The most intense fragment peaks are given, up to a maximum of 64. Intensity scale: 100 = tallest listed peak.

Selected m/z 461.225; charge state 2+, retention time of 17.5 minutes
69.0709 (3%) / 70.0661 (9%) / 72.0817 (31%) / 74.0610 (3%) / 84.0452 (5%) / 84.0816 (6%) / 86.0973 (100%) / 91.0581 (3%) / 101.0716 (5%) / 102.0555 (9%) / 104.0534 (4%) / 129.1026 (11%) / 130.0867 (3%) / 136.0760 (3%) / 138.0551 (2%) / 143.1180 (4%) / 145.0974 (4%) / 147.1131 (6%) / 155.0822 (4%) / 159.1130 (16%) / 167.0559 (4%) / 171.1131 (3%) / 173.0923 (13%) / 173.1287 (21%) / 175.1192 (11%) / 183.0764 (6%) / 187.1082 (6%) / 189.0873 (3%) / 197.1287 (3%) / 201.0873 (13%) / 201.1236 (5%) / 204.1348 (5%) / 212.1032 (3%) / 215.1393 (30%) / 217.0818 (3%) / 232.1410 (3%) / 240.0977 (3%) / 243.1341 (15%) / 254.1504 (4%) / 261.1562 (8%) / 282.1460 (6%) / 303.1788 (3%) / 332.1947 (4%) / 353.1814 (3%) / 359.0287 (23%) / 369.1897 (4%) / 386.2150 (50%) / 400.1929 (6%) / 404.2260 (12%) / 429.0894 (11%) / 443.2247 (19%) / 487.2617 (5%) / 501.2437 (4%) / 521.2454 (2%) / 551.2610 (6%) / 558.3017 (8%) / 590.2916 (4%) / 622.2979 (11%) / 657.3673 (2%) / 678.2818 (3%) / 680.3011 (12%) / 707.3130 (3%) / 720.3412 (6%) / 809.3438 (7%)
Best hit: EAVAM(ox)TAGR (99%)
Bond coverage: 7 of 8
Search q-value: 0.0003
Protein: Probable nicotinate-nucleotide pyrophosphorylase [carboxylating] (Pden_4430, A1BAF0)
Taxon: Paracoccus denitrificans
Observed mass: 920.435 Da
Order not shown by the fragments: E1-A2
Matched peaks: imm(V) at 72.0817; imm(T) at 74.0610; imm(E-H2O) at 84.0452; a1 at 102.0555; imm(M) at 104.0534; a2 at 173.0923; y1 at 175.1192; b2-H2O at 183.0764; b2 at 201.0873; y2 at 232.1410; b3-H2O at 282.1460; y3 at 303.1788; b4-H2O at 353.1814; y4-H2O at 386.2150; y4 at 404.2260; y5-CH4SO at 487.2617; y5 at 551.2610; y6-CH4SO at 558.3017; y6 at 622.2979; y7-CH4SO at 657.3673

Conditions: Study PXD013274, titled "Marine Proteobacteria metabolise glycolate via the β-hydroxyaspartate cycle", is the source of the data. Sample origin: Paracoccus denitrificans PD1222. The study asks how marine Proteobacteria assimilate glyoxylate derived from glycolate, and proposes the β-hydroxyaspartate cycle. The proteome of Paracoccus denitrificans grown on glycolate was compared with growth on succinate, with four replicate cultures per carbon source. Conditions of this sample: strain: PD1222; material: cells; time: mid-exponential phase; extract: SDS lysate, tryptic peptides (SP3). Enzyme: trypsin. The peptides were measured on Q Exactive.